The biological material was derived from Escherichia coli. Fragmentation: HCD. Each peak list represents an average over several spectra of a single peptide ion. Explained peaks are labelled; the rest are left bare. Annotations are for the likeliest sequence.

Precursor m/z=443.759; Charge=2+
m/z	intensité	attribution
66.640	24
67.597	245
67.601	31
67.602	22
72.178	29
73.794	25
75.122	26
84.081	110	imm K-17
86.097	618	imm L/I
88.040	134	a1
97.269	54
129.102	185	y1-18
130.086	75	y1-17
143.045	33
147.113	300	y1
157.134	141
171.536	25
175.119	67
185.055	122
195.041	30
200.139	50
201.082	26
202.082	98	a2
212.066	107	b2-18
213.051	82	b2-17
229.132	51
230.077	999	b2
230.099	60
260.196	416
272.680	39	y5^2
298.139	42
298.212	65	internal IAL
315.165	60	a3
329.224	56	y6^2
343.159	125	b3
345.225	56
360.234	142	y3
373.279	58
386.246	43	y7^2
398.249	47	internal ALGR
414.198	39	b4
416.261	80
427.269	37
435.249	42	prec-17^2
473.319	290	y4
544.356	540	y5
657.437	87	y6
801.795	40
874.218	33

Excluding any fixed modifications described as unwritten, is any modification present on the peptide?
No.

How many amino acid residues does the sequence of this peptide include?
Residue count: 8.

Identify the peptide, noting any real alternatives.
DNIALGRK
Reliability: very strong
Runners-up: n/a

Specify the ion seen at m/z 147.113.
It is y1 at m/z 147.113: the last residue (K), charge 1+.

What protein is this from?
Chain length determinant protein (wzzB, P76372), residues 169 to 176.

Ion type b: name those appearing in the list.
b2, b3 and b4.